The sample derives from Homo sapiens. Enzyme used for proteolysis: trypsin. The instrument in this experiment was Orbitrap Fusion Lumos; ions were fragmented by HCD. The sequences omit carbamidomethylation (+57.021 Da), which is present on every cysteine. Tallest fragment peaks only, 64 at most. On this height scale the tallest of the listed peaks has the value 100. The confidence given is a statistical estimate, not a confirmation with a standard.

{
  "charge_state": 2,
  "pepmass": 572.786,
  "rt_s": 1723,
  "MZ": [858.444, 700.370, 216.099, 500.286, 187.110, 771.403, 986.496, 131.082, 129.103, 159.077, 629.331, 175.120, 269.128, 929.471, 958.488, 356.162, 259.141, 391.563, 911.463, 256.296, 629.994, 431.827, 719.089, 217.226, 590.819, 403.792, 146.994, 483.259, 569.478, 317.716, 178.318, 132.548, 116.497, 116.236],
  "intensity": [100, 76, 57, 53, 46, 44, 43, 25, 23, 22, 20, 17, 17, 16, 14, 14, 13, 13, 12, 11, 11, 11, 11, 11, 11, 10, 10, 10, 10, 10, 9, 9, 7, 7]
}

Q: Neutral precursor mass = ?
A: The expression (m/z − 1.00728) × 2 evaluates to 1143.557 Da.

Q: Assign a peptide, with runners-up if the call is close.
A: SAGASAAEPLDR
Estimated confidence: 99%

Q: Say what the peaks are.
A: y1 (175.120); y4 (500.286); y5 (629.331); y6 (700.370); y7 (771.403); y8 (858.444); y9 (929.471); y10 (986.496); b2 (159.077); b3 (216.099); y4-NH3 (483.259); y9-H2O (911.463); b4-H2O (269.128); b5-H2O (356.162); a2 (131.082)

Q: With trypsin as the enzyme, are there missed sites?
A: None were missed.